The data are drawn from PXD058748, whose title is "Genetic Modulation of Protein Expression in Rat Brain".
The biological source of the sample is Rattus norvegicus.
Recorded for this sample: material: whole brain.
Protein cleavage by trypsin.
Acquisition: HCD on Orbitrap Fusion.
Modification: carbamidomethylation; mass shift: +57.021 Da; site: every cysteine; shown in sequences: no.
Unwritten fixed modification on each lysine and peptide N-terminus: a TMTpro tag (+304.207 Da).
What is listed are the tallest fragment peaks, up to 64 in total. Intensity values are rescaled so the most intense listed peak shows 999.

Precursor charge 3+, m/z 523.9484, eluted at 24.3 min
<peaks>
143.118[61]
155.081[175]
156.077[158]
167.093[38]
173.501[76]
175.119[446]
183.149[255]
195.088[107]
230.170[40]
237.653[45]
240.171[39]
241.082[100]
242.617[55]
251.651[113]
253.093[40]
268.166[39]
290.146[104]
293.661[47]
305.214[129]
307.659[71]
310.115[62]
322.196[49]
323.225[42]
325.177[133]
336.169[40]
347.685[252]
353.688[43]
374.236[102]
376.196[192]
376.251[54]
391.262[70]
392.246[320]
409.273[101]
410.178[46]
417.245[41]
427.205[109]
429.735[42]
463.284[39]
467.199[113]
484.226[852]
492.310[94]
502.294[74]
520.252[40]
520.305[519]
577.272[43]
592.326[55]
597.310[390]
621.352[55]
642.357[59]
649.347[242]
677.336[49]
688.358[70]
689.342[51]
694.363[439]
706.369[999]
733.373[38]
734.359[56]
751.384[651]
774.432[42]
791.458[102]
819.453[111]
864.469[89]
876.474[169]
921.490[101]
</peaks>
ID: SQEGLGPIGHDR
Confidence in the match: confident
Modifications: only the fixed ones; Formula: C60[13C]7H109N19[15N]2O22; Mass error: +0.1 ppm; Intensity explained: 79%; From protein: Dedicator of cytokinesis 9 (Dock9, F1LSM8); Location: 1353-1364; Organism: Rattus norvegicus; Measured neutral mass: 1568.823 Da
Peak identities:
155.081,internal-GP
167.093,internal-GH-CO
175.119,y1
195.088,internal-GH
242.617,y4²⁺
253.093,internal-HD
268.166,internal-LGP
290.146,y2
305.214,tag ion
310.115,internal-GHD
347.685,y6²⁺
376.196,y7²⁺
392.246,b1
410.178,y3-NH3
427.205,y3
467.199,y4-NH3
484.226,y4
492.310,a2
502.294,b2-H2O
520.252,internal-PIGHD
520.305,b2
597.310,y5
621.352,a3
649.347,b3
677.336,y6-NH3
688.358,b4-H2O
689.342,b4-NH3
694.363,y6
706.369,b4
733.373,y7-H2O
734.359,y7-NH3
751.384,y7
791.458,a5
819.453,b5
864.469,y8
876.474,b6
921.490,y9